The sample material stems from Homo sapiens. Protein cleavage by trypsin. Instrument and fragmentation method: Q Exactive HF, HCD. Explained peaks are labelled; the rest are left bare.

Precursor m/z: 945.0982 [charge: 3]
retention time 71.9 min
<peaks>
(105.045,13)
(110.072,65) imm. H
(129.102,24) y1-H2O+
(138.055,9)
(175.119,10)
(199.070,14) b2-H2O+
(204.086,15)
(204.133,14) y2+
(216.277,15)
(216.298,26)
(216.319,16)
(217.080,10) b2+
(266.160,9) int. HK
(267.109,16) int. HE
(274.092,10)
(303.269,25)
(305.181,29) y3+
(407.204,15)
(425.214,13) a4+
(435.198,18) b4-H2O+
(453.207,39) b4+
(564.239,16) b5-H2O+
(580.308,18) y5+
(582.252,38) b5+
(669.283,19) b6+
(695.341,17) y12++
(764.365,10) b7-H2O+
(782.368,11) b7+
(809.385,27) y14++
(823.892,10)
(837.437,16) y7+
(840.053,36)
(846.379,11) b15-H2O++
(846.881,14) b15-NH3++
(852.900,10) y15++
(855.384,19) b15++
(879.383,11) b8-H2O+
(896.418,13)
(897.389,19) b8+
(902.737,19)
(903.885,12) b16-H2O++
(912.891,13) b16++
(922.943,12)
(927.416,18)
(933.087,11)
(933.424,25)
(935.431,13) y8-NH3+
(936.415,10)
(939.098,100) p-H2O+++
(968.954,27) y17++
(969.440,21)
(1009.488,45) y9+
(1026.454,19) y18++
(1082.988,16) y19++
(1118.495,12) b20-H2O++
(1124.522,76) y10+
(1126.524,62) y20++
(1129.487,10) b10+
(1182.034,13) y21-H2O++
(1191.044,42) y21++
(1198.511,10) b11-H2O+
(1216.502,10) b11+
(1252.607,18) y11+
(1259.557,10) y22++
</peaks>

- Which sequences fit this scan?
  ESVHESIDTMSPMHKN[+0.9840]GDKEFQTGK, probability 99%